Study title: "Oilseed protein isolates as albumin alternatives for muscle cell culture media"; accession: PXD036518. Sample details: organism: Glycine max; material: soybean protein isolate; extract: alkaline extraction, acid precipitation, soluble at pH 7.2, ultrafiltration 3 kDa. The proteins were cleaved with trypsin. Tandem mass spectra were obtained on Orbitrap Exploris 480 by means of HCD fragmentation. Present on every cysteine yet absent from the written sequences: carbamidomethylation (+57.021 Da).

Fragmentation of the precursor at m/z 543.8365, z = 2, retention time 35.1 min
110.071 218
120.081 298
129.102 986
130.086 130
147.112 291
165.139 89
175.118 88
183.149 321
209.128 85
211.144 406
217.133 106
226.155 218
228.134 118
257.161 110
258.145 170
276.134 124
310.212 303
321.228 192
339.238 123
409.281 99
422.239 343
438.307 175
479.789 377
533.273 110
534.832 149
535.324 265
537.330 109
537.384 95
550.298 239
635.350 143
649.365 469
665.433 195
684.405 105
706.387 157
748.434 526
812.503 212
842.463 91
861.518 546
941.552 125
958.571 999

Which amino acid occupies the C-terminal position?
K (lysine).

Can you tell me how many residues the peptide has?
9 residues long.

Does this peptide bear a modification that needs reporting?
No, there is none to report.

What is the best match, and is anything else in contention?
KPLVVQFQK (confidence 0.99)

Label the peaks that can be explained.
147.112 -> y1+ | 422.239 -> y3+ | 550.298 -> y4+ | 649.365 -> y5+ | 748.434 -> y6+ | 861.518 -> y7+ | 958.571 -> y8+ | 479.789 -> y8++ | 226.155 -> b2+ | 339.238 -> b3+ | 438.307 -> b4+ | 665.433 -> b6+ | 812.503 -> b7+ | 129.102 -> y1-H2O+ | 130.086 -> y1-NH3+ | 257.161 -> y2-H2O+ | 258.145 -> y2-NH3+ | 533.273 -> y4-NH3+ | 941.552 -> y8-NH3+ | 209.128 -> b2-NH3+ | 321.228 -> b3-H2O+ | 211.144 -> b4-NH3++ | 534.832 -> prec-H2O++ | 535.324 -> prec-NH3++ | 228.134 -> internal-VQ | 276.134 -> internal-QF | 310.212 -> internal-PLV | 409.281 -> internal-PLVV | 684.405 -> internal-PLVVQF | 120.081 -> imm(F)

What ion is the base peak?
Identity of m/z 958.571: y8+ - the last 8 residues (PLVVQFQK), charge 1+.

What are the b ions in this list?
b2, b3, b4, b6 and b7.

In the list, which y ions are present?
y1, y3, y4, y5, y6, y7 and y8.

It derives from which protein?
Kunitz-type trypsin inhibitor KTI1 (KTI1, P25272, Glycine max), residues 189 to 197; the same sequence is also encoded elsewhere (other genes: 9).